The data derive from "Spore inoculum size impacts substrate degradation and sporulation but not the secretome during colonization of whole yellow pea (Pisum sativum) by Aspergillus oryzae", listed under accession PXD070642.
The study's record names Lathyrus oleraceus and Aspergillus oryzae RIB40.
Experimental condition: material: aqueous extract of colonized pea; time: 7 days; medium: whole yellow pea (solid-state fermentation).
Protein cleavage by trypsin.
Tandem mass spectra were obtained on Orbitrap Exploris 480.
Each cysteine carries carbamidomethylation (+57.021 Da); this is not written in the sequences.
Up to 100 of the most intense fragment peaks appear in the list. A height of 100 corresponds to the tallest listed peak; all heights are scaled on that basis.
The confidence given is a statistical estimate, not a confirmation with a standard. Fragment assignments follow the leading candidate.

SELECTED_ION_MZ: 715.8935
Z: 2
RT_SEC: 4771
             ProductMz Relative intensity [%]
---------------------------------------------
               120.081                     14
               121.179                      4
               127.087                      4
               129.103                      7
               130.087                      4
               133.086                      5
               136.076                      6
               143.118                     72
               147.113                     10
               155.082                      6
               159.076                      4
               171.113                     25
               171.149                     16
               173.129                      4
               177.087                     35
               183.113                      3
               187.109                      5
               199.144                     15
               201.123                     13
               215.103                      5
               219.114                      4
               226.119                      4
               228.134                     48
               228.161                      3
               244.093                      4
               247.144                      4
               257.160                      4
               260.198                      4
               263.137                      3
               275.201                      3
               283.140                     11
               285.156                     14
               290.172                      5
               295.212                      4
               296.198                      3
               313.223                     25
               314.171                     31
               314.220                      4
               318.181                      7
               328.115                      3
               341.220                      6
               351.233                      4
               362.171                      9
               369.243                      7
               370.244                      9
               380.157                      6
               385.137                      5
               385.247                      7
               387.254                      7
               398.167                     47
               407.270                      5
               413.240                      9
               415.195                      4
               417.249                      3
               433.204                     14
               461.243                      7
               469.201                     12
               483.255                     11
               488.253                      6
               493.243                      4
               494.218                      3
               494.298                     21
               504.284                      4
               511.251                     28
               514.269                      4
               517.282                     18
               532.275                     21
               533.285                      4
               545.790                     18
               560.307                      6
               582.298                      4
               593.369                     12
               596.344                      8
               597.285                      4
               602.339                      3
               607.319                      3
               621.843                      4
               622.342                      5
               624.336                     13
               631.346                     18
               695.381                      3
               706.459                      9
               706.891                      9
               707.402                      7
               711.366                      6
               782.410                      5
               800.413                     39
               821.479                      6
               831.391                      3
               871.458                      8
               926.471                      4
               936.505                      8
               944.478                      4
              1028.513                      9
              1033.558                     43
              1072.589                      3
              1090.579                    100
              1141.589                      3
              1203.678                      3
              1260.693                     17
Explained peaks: 147.113 = y1, 260.198 = y2, 407.270 = y3, 494.298 = y4, 593.369 = y5, 706.459 = y6, 821.479 = y7, 936.505 = y8, 1033.558 = y9, 517.282 = y9++, 1090.579 = y10, 545.790 = y10++, 1203.678 = y11, 602.339 = y11++, 1260.693 = y12, 171.113 = b2, 228.134 = b3, 341.220 = b4, 129.103 = y1-H2O, 130.087 = y1-NH3, 1072.589 = y10-H2O, 621.843 = y12-H2O++, 622.342 = y12-NH3++, 143.118 = a2, 313.223 = a4, 706.891 = prec-H2O++, 127.087 = int GP-CO, 155.082 = int GP, 187.109 = int VS, 328.115 = int PDD, 385.137 = int GPDD, 120.081 = immonium F
Sequence: GIGIGPDDLVSFIK
Certainty: very high
Next best: none in contention
PTMs: none
Chemical formula: C66H107N15O20
Precursor mass error: -6.4 ppm
Matched intensity: 47%
Bond coverage: 12 of 13
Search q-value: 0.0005
Source protein: Probable glucan endo-1,3-beta-glucosidase eglC (eglC, Q2UUZ1)
Protein positions: 143-156
Measured neutral mass: 1429.772 Da
Peptide ends: one end was not made by the enzyme
Stretches of unproven order: G1-I2